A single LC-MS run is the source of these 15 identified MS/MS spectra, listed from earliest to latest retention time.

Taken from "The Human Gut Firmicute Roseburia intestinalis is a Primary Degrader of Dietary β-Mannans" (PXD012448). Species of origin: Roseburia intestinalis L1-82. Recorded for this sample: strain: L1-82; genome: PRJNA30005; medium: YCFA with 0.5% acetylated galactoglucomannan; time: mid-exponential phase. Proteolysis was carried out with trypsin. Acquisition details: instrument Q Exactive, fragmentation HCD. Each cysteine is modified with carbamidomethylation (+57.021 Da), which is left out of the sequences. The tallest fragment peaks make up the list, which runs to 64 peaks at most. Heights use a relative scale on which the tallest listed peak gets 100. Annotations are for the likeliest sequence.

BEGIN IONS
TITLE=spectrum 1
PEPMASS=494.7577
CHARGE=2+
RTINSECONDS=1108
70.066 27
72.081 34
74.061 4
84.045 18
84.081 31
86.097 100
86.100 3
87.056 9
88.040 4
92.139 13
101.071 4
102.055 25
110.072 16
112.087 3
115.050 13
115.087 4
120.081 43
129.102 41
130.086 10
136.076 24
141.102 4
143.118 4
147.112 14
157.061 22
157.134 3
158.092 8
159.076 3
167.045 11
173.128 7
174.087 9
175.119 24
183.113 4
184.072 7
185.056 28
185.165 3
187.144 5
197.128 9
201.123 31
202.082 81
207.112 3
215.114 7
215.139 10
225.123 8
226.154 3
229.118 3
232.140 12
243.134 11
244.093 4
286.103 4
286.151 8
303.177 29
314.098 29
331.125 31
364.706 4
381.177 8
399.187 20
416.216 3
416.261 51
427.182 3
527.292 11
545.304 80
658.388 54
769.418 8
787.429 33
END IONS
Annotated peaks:
* 175.119 = y1 +R
* 232.140 = y2 +G
* 303.177 = y3 +A
* 416.261 = y4 +L
* 545.304 = y5 +E
* 658.388 = y6 +L
* 787.429 = y7 +E
* 202.082 = b2 +SN
* 331.125 = b3 +E
* 158.092 = y1-NH3
* 215.114 = y2-NH3
* 286.151 = y3-NH3
* 527.292 = y5-H2O
* 769.418 = y7-H2O
* 184.072 = b2-H2O
* 185.056 = b2-NH3
* 314.098 = b3-NH3
* 427.182 = b4-NH3
* 174.087 = a2
* 215.139 = internal EL-CO
* 225.123 = internal EL-H2O
* 243.134 = internal EL
* 244.093 = internal NE
* 84.045 = immonium E-H2O
* 86.097 = immonium L/I
* 87.056 = immonium N
* 102.055 = immonium E
* 112.087 = immonium R-NH3
Match: SNELELAGR - confident, 99%
Molecular formula: C40H69N13O16
Explained intensity: 61%
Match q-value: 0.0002
Neutral mass: 987.501 Da

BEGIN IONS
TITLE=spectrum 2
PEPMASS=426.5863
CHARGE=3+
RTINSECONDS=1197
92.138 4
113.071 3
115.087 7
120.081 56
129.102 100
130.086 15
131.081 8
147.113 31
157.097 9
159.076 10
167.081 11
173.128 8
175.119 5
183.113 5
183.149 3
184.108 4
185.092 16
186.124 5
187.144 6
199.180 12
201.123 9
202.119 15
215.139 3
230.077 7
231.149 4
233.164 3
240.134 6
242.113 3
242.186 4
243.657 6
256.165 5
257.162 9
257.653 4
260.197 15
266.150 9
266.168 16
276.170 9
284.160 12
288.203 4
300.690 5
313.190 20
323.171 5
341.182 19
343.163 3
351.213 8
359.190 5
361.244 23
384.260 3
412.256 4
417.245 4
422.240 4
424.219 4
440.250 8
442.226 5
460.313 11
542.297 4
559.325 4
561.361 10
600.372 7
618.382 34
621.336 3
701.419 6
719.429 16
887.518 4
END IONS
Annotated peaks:
* 147.113 = y1 +K
* 260.197 = y2 +L
* 361.244 = y3 +T
* 460.313 = y4 +V
* 561.361 = y5 +T
* 618.382 = y6 +G
* 719.429 = y7 +T
* 276.170 = b2 +FK
* 559.325 = b5 +PSV
* 129.102 = y1-H2O
* 130.086 = y1-NH3
* 242.186 = y2-H2O
* 600.372 = y6-H2O
* 300.690 = y6-H2O 2+
* 701.419 = y7-H2O
* 351.213 = y7-H2O 2+
* 887.518 = y9-H2O
* 542.297 = b5-NH3
* 266.150 = internal PSV-H2O
* 284.160 = internal PSV
* 359.190 = internal VTGT
* 412.256 = internal KPSV
* 120.081 = immonium F
Match: FKPSVTGTVTLK - confident, 99%
Molecular formula: C59H100N14O17
Explained intensity: 57%
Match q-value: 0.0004
Neutral mass: 1276.737 Da

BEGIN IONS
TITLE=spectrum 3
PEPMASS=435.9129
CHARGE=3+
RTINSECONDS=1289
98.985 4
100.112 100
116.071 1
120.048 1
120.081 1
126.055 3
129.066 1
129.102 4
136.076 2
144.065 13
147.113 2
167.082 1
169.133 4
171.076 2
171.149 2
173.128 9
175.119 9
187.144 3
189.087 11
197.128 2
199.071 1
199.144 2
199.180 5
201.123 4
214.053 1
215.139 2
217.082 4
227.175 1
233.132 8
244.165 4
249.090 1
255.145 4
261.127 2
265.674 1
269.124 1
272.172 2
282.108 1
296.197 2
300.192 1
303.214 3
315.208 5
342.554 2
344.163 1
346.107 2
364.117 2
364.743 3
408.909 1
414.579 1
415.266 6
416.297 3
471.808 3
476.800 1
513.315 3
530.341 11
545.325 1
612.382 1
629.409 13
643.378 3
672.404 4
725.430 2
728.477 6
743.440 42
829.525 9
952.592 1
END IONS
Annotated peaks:
* 175.119 = y1 +R
* 303.214 = y2 +K
* 416.297 = y3 +L
* 530.341 = y4 +N
* 265.674 = y4 2+
* 629.409 = y5 +V
* 315.208 = y5 2+
* 728.477 = y6 +V
* 364.743 = y6 2+
* 829.525 = y7 +T
* 415.266 = y7 2+
* 471.808 = y8 2+ +I
* 545.325 = y9 2+ +M[Oxidation]
* 217.082 = b2 +DT
* 364.117 = b3 +M[Oxidation]
* 513.315 = y4-NH3
* 612.382 = y5-NH3
* 199.071 = b2-H2O
* 346.107 = b3-H2O
* 189.087 = a2
* 414.579 = p-CH4SO 3+
* 300.192 = internal TVV
Match: DTM[Oxidation]ITVVNLKR - confident, 99%
Molecular formula: C55H100N16O18S
Explained intensity: 28%
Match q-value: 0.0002
Species: Roseburia intestinalis
Neutral mass: 1304.717 Da

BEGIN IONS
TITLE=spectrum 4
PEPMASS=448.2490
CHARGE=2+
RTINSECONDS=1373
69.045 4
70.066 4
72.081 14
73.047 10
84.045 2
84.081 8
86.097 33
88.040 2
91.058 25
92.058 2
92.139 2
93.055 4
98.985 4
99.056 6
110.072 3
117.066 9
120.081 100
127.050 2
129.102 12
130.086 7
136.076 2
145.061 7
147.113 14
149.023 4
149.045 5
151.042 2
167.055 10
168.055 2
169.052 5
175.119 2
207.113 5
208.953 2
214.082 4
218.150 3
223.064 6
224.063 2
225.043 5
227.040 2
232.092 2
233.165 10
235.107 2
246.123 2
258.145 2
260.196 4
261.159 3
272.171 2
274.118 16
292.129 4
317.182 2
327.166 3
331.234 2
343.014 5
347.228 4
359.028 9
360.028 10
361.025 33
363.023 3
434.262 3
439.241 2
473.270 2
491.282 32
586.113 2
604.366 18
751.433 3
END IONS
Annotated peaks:
* 147.113 = y1 +K
* 260.196 = y2 +L
* 347.228 = y3 +S
* 434.262 = y4 +S
* 491.282 = y5 +G
* 604.366 = y6 +L
* 751.433 = y7 +F
* 145.061 = b2 +GS
* 292.129 = b3 +F
* 129.102 = y1-H2O
* 130.086 = y1-NH3
* 473.270 = y5-H2O
* 127.050 = b2-H2O
* 274.118 = b3-H2O
* 117.066 = a2
* 439.241 = p-H2O 2+
* 207.113 = internal SF-CO
* 214.082 = internal GSS-H2O
* 232.092 = internal GSS
* 233.165 = internal FL-CO
* 235.107 = internal SF
* 258.145 = internal LGS
* 261.159 = internal FL
* 84.081 = immonium K-NH3
* 86.097 = immonium L/I
* 120.081 = immonium F
Match: GSFLGSSLK - confident, 99%
Molecular formula: C40H66N10O13
Explained intensity: 60%
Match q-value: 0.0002
Neutral mass: 894.483 Da

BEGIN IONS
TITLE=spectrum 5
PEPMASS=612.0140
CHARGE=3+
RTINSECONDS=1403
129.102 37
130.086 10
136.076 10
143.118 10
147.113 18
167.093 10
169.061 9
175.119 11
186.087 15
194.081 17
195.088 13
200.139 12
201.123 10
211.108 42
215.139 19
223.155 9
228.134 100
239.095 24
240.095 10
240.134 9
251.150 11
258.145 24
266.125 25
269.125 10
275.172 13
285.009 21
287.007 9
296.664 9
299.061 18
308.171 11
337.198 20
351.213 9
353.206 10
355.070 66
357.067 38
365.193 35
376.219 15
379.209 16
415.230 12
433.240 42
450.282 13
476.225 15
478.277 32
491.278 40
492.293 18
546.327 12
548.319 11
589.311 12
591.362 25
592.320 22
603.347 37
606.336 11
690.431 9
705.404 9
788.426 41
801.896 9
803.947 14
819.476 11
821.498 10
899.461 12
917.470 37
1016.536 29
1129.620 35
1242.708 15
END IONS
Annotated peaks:
* 147.113 = y1 +K
* 275.172 = y2 +Q
* 376.219 = y3 +T
* 433.240 = y4 +G
* 546.327 = y5 +I
* 603.347 = y6 +G
* 788.426 = y8 +GQ
* 917.470 = y9 +E
* 1016.536 = y10 +V
* 1129.620 = y11 +L
* 1242.708 = y12 +I
* 803.947 = y16 2+
* 228.134 = b2 +VQ
* 592.320 = b6
* 296.664 = b6 2+
* 705.404 = b7 +I
* 353.206 = b7 2+
* 129.102 = y1-H2O
* 130.086 = y1-NH3
* 258.145 = y2-NH3
* 415.230 = y4-H2O
* 899.461 = y9-H2O
* 211.108 = b2-NH3
* 200.139 = a2
* 606.336 = p-NH3 3+
* 167.093 = internal GH-CO
* 186.087 = internal GQ
* 195.088 = internal GH
* 223.155 = internal HI-CO
* 251.150 = internal HI
* 266.125 = internal AGH
* 308.171 = internal GHI
* 365.193 = internal VAGH
* 379.209 = internal AGHI
Match: VQVAGHILVEGQGIGTQK - confident, 99%
Molecular formula: C80H136N24O25
Explained intensity: 59%
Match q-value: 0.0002
Species: Roseburia intestinalis
Neutral mass: 1833.020 Da

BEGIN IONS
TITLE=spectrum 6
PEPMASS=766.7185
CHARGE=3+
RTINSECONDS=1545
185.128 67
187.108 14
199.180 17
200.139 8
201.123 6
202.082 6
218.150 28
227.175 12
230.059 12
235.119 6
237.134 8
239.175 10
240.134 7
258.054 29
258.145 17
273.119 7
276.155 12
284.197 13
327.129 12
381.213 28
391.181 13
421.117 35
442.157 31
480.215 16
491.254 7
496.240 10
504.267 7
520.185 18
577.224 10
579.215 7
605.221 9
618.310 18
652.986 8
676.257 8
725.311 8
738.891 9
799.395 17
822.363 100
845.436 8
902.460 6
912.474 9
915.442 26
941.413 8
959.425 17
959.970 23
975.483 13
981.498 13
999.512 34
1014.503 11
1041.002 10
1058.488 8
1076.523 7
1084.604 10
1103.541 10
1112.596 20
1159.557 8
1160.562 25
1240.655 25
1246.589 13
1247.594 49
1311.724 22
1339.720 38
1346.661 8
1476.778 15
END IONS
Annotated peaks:
* 218.150 = y2 +AK
* 381.213 = y3 +Y
* 496.240 = y4 +D
* 725.311 = y6 +ND
* 822.363 = y7 +P
* 959.425 = y8 +H
* 480.215 = y8 2+
* 1058.488 = y9 +V
* 652.986 = y17 3+
* 227.175 = b2 +II
* 799.395 = b7
* 912.474 = b8 +L
* 999.512 = b9 +S
* 1112.596 = b10 +I
* 1240.655 = b11 +Q
* 1339.720 = b12 +V
* 1476.778 = b13 +H
* 738.891 = b13 2+
* 1041.002 = b18 2+
* 1076.523 = b19 2+ +A
* 200.139 = y2-H2O
* 201.123 = y2-NH3
* 941.413 = y8-H2O
* 981.498 = b9-H2O
* 491.254 = b9-H2O 2+
* 199.180 = a2
* 1084.604 = a10
* 1311.724 = a12
* 235.119 = internal HP
* 237.134 = internal VH
* 327.129 = internal PND
* 442.157 = internal PNDD
* 605.221 = internal PNDDY
* 676.257 = internal PNDDYA
Match: IIDARDDLSIQVHPNDDYAK - confident, 99%
Molecular formula: C99H156N28O35
Explained intensity: 54%
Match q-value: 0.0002
Neutral mass: 2297.134 Da
Probably co-isolated: LAVSGGAENINLDEK (2+), giving b2 185.128, y2 276.155, b3 284.197, y3 391.181, y4 504.267, y5 618.310, y7 845.436, y11 1159.557, y12 1246.589

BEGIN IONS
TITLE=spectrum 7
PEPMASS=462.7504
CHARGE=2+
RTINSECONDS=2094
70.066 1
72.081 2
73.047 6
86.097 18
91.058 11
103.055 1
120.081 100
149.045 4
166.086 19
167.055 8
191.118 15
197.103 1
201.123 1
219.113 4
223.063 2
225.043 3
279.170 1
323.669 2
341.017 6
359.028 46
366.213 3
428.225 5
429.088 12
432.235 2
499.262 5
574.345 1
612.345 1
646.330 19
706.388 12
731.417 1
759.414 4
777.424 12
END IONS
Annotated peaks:
* 166.086 = y1 +F
* 279.170 = y2 +L
* 706.388 = y6
* 777.424 = y7 +A
* 219.113 = b2 +FA
* 432.235 = b4 +GR
* 646.330 = b6 +VD
* 323.669 = b6 2+
* 759.414 = b7 +L
* 191.118 = a2
* 731.417 = a7
* 428.225 = internal GRVD
* 72.081 = immonium V
* 86.097 = immonium L/I
* 120.081 = immonium F
Match: FAGRVDLF - confident, 99%
Molecular formula: C44H65N11O11
Explained intensity: 66%
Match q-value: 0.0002
Species: Roseburia intestinalis
Neutral mass: 923.486 Da

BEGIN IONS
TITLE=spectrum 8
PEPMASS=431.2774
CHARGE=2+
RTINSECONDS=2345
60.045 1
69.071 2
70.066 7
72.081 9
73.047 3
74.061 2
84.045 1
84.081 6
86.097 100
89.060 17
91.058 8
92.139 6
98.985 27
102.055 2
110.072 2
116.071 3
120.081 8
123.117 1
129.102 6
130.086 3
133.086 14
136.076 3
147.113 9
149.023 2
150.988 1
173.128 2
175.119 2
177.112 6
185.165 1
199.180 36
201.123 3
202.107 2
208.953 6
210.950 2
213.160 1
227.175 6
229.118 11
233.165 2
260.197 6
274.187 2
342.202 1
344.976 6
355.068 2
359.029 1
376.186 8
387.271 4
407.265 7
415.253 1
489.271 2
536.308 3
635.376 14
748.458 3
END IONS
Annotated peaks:
* 147.113 = y1 +K
* 260.197 = y2 +L
* 407.265 = y3 +F
* 536.308 = y4 +E
* 635.376 = y5 +V
* 748.458 = y6 +I
* 227.175 = b2 +LI
* 129.102 = y1-H2O
* 130.086 = y1-NH3
* 199.180 = a2
* 185.165 = internal IV-CO
* 201.123 = internal VE-CO
* 213.160 = internal IV
* 229.118 = internal VE
* 342.202 = internal IVE
* 376.186 = internal VEF
* 489.271 = internal IVEF
* 72.081 = immonium V
* 84.045 = immonium E-H2O
* 84.081 = immonium K-NH3
* 86.097 = immonium L/I
* 102.055 = immonium E
* 120.081 = immonium F
Match: LIVEFLK - confident, 99%
Molecular formula: C43H72N8O10
Explained intensity: 64%
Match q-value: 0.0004
Species: Roseburia intestinalis
Neutral mass: 860.540 Da

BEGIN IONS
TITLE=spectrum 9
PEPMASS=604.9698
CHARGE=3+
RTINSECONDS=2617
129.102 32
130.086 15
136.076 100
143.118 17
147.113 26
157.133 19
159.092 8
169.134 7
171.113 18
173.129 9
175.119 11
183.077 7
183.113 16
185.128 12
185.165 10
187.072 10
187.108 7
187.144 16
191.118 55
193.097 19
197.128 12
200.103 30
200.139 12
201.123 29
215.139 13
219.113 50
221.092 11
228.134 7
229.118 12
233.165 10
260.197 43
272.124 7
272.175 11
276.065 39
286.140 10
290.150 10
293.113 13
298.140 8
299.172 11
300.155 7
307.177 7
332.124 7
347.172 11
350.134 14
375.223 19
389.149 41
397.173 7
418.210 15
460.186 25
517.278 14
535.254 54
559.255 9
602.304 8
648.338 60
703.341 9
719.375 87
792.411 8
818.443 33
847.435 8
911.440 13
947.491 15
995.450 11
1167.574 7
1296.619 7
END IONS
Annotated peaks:
* 147.113 = y1 +K
* 260.197 = y2 +I
* 375.223 = y3 +D
* 535.254 = y4 +C
* 648.338 = y5 +L
* 719.375 = y6 +A
* 818.443 = y7 +V
* 947.491 = y8 +E
* 1167.574 = y10 +GY
* 1296.619 = y11 +E
* 219.113 = b2 +AF
* 290.150 = b3 +A
* 418.210 = b4 +Q
* 517.278 = b5 +V
* 703.341 = b7 +EG
* 995.450 = b9 +YE
* 129.102 = y1-H2O
* 130.086 = y1-NH3
* 191.118 = a2
* 143.118 = internal VA-CO
* 157.133 = internal AL-CO
* 171.113 = internal VA
* 185.128 = internal AL
* 187.072 = internal EG
* 193.097 = internal GY-CO
* 200.103 = internal AQ
* 200.139 = internal QV-CO
* 201.123 = internal VE-CO
* 221.092 = internal GY
* 228.134 = internal QV
* 229.118 = internal VE
* 276.065 = internal CD
* 286.140 = internal VEG
* 293.113 = internal YE
* 299.172 = internal AQV
* 300.155 = internal EVA
* 332.124 = internal EGY-H2O
* 347.172 = internal FAQ
* 350.134 = internal EGY
* 389.149 = internal LCD
* 460.186 = internal ALCD
* 136.076 = immonium Y
Match: AFAQVEGYEVALCDIK - confident, 99%
Molecular formula: C81H125N19O26S
Explained intensity: 83%
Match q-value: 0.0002
Neutral mass: 1811.888 Da

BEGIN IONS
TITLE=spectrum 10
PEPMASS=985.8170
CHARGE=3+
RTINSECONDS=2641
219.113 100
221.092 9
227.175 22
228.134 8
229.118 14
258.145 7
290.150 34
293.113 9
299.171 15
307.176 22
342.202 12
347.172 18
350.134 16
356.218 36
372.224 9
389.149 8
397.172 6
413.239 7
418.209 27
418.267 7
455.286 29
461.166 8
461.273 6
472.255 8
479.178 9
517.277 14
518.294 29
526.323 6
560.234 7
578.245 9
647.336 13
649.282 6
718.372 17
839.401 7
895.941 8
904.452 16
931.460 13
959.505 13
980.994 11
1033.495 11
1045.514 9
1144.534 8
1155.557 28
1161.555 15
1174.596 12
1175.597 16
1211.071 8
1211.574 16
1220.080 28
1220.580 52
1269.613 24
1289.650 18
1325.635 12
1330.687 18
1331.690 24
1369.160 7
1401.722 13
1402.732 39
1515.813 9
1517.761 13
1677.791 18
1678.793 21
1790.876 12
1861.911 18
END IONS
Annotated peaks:
* 461.273 = y4
* 518.294 = y5 +G
* 647.336 = y6 +E
* 718.372 = y7 +A
* 904.452 = y8 +W
* 1033.495 = y9 +E
* 1161.555 = y10 +Q
* 1289.650 = y11 +K
* 1402.732 = y12 +I
* 1517.761 = y13 +D
* 1677.791 = y14 +C
* 839.401 = y14 2+
* 1790.876 = y15 +L
* 895.941 = y15 2+
* 1861.911 = y16 +A
* 931.460 = y16 2+
* 980.994 = y17 2+ +V
* 1045.514 = y18 2+ +E
* 1155.557 = y20 2+ +GY
* 1220.080 = y21 2+ +E
* 1269.613 = y22 2+ +V
* 1369.160 = y24 2+ +AQ
* 219.113 = b2 +AF
* 290.150 = b3 +A
* 418.209 = b4 +Q
* 517.277 = b5 +V
* 258.145 = y2-H2O
* 1144.534 = y10-NH3
* 1211.574 = y21-NH3 2+
* 221.092 = internal GY
* 228.134 = internal QV
* 229.118 = internal VE
* 293.113 = internal YE
* 299.171 = internal AQV
* 347.172 = internal FAQ
* 350.134 = internal EGY
* 389.149 = internal LCD
* 413.239 = internal EVAL
* 479.178 = internal EGYE
* 1220.580 = y21 2+ M+1
* 1678.793 = y14 M+1
Match: AFAQVEGYEVALCDIKQEWAEGGKEK - confident, 99%
Molecular formula: C131H199N33O43S
Explained intensity: 71%
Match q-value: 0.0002
Neutral mass: 2954.429 Da
Probably co-isolated: LIEVIAGVNTPDETVSAIK (2+), giving b2 227.175, b3 356.218, y4 418.267, b4 455.286, y9 959.505, y11 1174.596, y13 1330.687, y14 1401.722

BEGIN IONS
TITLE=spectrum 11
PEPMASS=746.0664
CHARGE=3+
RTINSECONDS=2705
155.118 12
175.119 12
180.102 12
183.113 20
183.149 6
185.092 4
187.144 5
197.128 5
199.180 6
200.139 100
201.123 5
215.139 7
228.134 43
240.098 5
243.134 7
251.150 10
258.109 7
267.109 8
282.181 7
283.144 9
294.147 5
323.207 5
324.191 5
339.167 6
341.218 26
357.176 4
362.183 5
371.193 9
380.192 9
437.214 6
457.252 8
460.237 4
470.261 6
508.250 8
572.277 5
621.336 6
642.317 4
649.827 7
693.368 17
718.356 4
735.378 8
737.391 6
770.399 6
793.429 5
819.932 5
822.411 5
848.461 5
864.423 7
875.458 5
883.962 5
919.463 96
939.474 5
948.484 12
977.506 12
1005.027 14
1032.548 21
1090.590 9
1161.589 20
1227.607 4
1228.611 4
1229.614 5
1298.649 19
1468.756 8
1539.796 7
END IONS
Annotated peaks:
* 175.119 = y1 +R
* 693.368 = y6
* 822.411 = y7 +E
* 919.463 = y8 +P
* 460.237 = y8 2+
* 1032.548 = y9 +I
* 1161.589 = y10 +E
* 1298.649 = y11 +H
* 649.827 = y11 2+
* 1468.756 = y13 +GL
* 1539.796 = y14 +A
* 770.399 = y14 2+
* 819.932 = y15 2+ +V
* 883.962 = y16 2+ +Q
* 948.484 = y17 2+ +E
* 1005.027 = y18 2+ +L
* 228.134 = b2 +NL
* 341.218 = b3 +L
* 470.261 = b4 +E
* 939.474 = y17-H2O 2+
* 323.207 = b3-H2O
* 324.191 = b3-NH3
* 200.139 = a2
* 215.139 = internal LE-CO
* 240.098 = internal EQ-H2O
* 243.134 = internal LE
* 251.150 = internal LH
* 258.109 = internal EQ
* 267.109 = internal HE
* 339.167 = internal EQV-H2O
* 357.176 = internal EQV
* 362.183 = internal LHE-H2O
* 371.193 = internal LEQ
* 380.192 = internal LHE
* 437.214 = internal GLHE
Match: NLLEQVAGLHEIPEGAYNIR - confident, 99%
Molecular formula: C99H158N28O31
Explained intensity: 73%
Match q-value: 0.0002
Species: Roseburia intestinalis
Neutral mass: 2235.177 Da

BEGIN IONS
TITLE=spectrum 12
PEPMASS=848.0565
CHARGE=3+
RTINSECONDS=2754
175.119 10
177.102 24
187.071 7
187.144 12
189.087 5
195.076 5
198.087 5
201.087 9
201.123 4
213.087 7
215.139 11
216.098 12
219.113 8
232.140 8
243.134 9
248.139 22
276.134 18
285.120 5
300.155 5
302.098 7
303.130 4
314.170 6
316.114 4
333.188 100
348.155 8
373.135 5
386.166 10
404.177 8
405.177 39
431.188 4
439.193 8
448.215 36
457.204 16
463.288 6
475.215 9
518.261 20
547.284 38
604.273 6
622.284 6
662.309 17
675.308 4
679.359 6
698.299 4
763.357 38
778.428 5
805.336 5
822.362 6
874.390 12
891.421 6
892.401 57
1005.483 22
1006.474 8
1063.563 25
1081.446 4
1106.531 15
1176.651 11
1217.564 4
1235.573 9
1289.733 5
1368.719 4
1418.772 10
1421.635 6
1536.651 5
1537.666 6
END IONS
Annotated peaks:
* 175.119 = y1 +R
* 232.140 = y2 +G
* 333.188 = y3 +T
* 448.215 = y4 +D
* 547.284 = y5 +V
* 662.309 = y6 +D
* 763.357 = y7 +T
* 892.401 = y8 +E
* 1005.483 = y9 +I
* 1106.531 = y10 +T
* 1235.573 = y11 +E
* 1421.635 = y13 +GE
* 1536.651 = y14 +D
* 189.087 = b2 +ST
* 303.130 = b3 +N
* 404.177 = b4 +T
* 475.215 = b5 +A
* 622.284 = b6 +F
* 822.362 = b8 +AE
* 1006.474 = b10 +LA
* 1537.666 = b15
* 431.188 = y4-NH3
* 216.098 = y4-NH3 2+
* 874.390 = y8-H2O
* 1217.564 = y11-H2O
* 285.120 = b3-H2O
* 386.166 = b4-H2O
* 457.204 = b5-H2O
* 604.273 = b6-H2O
* 675.308 = b7-H2O
* 805.336 = b8-NH3
* 187.071 = internal AD
* 187.144 = internal TI-CO
* 201.087 = internal AE
* 215.139 = internal TI
* 219.113 = internal AF
* 243.134 = internal EL
* 300.155 = internal LAD
* 302.098 = internal DGE
* 314.170 = internal AEL
* 316.114 = internal GEE
* 348.155 = internal FAE
* 373.135 = internal ADGE
Match: STNTAFAELADGEETIETDVDTGR - confident, 99%
Molecular formula: C104H164N28O46
Explained intensity: 71%
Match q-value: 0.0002
Species: Roseburia intestinalis
Neutral mass: 2541.148 Da

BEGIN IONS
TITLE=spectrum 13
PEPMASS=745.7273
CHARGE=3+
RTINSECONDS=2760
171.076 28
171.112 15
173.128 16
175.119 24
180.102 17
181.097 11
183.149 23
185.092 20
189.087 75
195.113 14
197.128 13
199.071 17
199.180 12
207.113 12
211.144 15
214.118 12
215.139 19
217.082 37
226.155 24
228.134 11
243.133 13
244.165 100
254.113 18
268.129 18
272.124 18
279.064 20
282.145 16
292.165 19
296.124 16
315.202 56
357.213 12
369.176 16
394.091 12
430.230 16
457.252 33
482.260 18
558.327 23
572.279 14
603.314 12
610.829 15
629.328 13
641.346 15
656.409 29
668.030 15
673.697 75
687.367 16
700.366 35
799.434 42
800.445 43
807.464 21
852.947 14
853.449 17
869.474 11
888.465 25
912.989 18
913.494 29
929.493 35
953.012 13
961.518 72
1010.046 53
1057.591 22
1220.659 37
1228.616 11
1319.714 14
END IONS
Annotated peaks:
* 244.165 = y2 +PK
* 315.202 = y3 +A
* 430.230 = y4 +D
* 558.327 = y5 +K
* 687.367 = y6 +E
* 800.445 = y7 +L
* 929.493 = y8 +E
* 1057.591 = y9 +K
* 1220.659 = y10 +Y
* 610.829 = y10 2+
* 1319.714 = y11 +V
* 869.474 = y15 2+
* 912.989 = y16 2+ +S
* 961.518 = y17 2+ +P
* 641.346 = y17 3+
* 1010.046 = y18 2+ +P
* 673.697 = y18 3+
* 217.082 = b2 +DT
* 226.155 = y2-H2O
* 953.012 = y17-NH3 2+
* 199.071 = b2-H2O
* 296.124 = b3-H2O
* 189.087 = a2
* 171.112 = internal AV
* 185.092 = internal PS
* 195.113 = internal PP
* 215.139 = internal EL-CO
* 243.133 = internal EL
* 254.113 = internal PSS-H2O
* 272.124 = internal PSS
* 282.145 = internal PPS
* 292.165 = internal YK
* 369.176 = internal PPSS
* 482.260 = internal PPSSL
* 603.314 = internal PSSLFA
* 629.328 = internal PPSSLF
* 913.494 = y16 2+ M+1
Match: DTPPSSLFAVYKELEKDAPK - confident, 99%
Molecular formula: C102H159N23O33
Explained intensity: 67%
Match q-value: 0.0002
Species: Roseburia intestinalis
Neutral mass: 2234.160 Da

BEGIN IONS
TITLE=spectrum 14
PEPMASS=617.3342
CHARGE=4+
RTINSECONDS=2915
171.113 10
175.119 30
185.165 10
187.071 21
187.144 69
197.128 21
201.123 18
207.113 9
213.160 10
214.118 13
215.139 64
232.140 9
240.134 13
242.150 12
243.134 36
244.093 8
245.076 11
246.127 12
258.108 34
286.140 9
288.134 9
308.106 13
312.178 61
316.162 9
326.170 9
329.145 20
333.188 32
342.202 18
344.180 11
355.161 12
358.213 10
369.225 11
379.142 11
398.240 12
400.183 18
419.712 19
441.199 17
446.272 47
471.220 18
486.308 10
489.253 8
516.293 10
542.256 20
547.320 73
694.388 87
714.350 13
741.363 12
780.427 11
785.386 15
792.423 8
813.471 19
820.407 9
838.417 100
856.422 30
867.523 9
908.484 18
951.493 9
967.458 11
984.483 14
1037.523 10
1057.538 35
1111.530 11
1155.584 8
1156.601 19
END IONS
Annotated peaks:
* 714.350 = y5
* 785.386 = y6 +A
* 856.422 = y7 +A
* 984.483 = y8 +Q
* 215.139 = b2 +LT
* 792.423 = y7-CH4SO
* 838.417 = y7-H2O
* 419.712 = y7-H2O 2+
* 967.458 = y8-NH3
* 197.128 = b2-H2O
* 187.144 = a2
* 242.150 = internal VAA
* 326.170 = internal TIE-H2O
* 342.202 = internal IEV
* 344.180 = internal TIE
Match: LTIEVAAEKVEDAIQAAYM[Oxidation]KEK - probable, 90%
Molecular formula: C108H180N26O37S
Explained intensity: 31%
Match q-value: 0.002
Species: Roseburia intestinalis
Neutral mass: 2465.308 Da

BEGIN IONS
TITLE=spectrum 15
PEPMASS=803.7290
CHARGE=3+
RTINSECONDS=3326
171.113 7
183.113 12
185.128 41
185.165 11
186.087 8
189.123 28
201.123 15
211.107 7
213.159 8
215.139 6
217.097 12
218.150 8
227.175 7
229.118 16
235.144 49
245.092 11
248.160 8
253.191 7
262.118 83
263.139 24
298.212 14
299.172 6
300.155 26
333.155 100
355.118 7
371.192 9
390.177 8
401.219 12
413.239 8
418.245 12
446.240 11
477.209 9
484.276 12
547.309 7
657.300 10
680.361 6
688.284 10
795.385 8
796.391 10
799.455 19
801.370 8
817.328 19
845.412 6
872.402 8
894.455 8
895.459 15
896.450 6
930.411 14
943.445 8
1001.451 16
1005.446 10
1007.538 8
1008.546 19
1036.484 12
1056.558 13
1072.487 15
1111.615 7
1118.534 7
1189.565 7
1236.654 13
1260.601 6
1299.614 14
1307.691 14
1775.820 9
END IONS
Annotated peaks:
* 189.123 = y2 +VA
* 845.412 = y8
* 1005.446 = y9 +C
* 1118.534 = y10 +L
* 1189.565 = y11 +A
* 1260.601 = y12 +A
* 262.118 = b2 +FN
* 333.155 = b3 +A
* 446.240 = b4 +I
* 1036.484 = b11
* 171.113 = y2-H2O
* 300.155 = y3-H2O
* 413.239 = y4-H2O
* 245.092 = b2-NH3
* 418.245 = a4
* 299.172 = internal NAI
* 355.118 = internal CGH
* 390.177 = internal GFQG
Match: FNAIGSGFQGGLAALCGHYGIEVA - probable, 90%
Molecular formula: C108H161N29O32S
Explained intensity: 38%
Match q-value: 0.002
Species: Roseburia intestinalis
Neutral mass: 2408.165 Da
Probably co-isolated: IAIADILVDEGYIAK (2+), giving b2 185.128, y2 218.150, b3 298.212, b5 484.276, y6 680.361, y7 795.385, y8 894.455, y9 1007.538